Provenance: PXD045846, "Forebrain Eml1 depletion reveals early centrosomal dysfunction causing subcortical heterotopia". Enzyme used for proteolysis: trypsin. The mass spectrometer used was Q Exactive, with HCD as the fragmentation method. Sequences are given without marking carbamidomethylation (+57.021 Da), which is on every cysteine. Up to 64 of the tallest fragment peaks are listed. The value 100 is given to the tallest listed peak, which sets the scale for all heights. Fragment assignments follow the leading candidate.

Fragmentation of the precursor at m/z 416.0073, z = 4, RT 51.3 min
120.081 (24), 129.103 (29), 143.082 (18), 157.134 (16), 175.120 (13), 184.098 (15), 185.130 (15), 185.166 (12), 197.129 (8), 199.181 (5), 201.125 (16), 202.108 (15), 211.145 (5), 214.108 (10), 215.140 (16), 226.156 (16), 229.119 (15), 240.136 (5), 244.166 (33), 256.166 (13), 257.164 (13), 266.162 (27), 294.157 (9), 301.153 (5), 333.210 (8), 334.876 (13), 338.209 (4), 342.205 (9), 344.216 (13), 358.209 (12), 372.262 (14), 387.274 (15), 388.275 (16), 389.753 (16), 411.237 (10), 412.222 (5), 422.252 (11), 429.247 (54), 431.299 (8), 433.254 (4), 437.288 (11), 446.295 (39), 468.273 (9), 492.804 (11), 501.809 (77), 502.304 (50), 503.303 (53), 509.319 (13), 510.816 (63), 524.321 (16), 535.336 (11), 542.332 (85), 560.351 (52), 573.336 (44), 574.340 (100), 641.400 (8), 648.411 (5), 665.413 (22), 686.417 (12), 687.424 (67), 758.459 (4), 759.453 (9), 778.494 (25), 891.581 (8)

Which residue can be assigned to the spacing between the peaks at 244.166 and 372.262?
Peak-to-peak difference 128.096; matches lysine (K), residue mass 128.095.

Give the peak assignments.
y2 244.166; y3 372.262; y4 509.319; y5 665.413; y5 2+ 333.210; y6 778.494; y6 2+ 389.753; y7 891.581; y7 2+ 446.295; y8 2+ 510.816; y9 2+ 560.351; b2 257.164; b3 358.209; b4 429.247; b5 542.332; b6 641.400; y1-H2O 129.103; y2-H2O 226.156; y8-H2O 2+ 501.809; y8-NH3 2+ 502.304; y13-NH3 2+ 758.459; b2-NH3 240.136; b4-H2O 411.237; b4-NH3 412.222; b5-H2O 524.321; internal AL-CO 157.134; internal AL 185.130; internal VE-CO 201.125; internal VE 229.119; internal HK 266.162; internal K(+27.99)H 294.157; internal QTA 301.153; internal LVE 342.205; internal K(+27.99)HK 422.252; internal LK(+27.99)HK 535.336

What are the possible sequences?
KQTALVELLK(+27.99)HKPK
Match probability: 90%

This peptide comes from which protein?
Albumin (ALB, P02769, Bos taurus), residues 548 to 561.